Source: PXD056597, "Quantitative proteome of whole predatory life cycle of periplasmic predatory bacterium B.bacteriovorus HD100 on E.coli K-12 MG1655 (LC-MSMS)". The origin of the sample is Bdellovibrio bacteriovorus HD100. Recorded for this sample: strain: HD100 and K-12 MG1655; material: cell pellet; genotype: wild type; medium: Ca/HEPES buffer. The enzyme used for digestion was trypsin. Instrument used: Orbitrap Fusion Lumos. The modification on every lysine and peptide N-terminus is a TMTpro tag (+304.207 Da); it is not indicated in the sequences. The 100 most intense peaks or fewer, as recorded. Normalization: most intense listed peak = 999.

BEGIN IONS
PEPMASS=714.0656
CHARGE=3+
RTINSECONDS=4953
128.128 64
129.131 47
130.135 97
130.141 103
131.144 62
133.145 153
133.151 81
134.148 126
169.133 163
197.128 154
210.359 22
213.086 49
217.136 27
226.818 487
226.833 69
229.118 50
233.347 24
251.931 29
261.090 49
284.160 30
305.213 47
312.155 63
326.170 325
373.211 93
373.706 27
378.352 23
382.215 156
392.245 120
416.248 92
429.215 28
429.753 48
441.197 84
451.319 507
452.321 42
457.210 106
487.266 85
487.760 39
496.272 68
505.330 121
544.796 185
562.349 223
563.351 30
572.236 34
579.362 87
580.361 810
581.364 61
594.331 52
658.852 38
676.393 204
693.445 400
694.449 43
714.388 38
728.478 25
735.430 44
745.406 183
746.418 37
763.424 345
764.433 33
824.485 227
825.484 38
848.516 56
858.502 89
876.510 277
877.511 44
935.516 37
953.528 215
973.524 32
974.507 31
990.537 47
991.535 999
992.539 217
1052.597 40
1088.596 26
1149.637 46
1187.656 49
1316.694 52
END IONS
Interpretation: SLGNSIDPVEMIEK
Estimated probability: 99%
Calculated monoisotopic mass: 2139.1743 Da
Precursor error: +0.3 ppm
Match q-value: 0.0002
Species: Bdellovibrio bacteriovorus
Precursor neutral mass: 2139.175 Da
Order not fixed by the main ion series: none
Fragment annotation: 991.54 [b7]; 580.36 [y2]; 451.32 [y1]; 693.45 [y3]; 763.42 [b5]; 326.17 [int IDP]; 876.51 [b6]; 824.49 [y4]; 562.35 [b3]; 992.54 [b7 13C]; 953.53 [y5]; 676.39 [b4]; 169.13 [int PV-CO]; 197.13 [int PV]; 133.15 [reporter ion]; 134.15 [reporter ion]; 505.33 [b2]; 392.25 [b1]; 457.21 [int PVEM]; 130.14 [reporter ion]; 130.14 [reporter ion]; 858.50 [b6-H2O]; 441.20 [int DPVE]; 133.15 [reporter ion]; 128.13 [reporter ion]; 312.16 [int DPV]; 131.14 [reporter ion]; 581.36 [y2 13C]; 848.52 [a6]; 1316.69 [b10]; 229.12 [int ID]; 1187.66 [b9]; 213.09 [int DP]; 261.09 [int EM]; 129.13 [reporter ion]; 305.21 [whole tag]; 1149.64 [y7]; 735.43 [a5]; 877.51 [b6 13C]; 694.45 [y3 13C]; 452.32 [y1 13C]; 1052.60 [y6]; 825.48 [y4 13C]; 935.52 [y5-H2O]; 764.43 [b5 13C]; 973.52 [b7-H2O]; 974.51 [b7-NH3]; 563.35 [b3 13C]; 1088.60 [b8]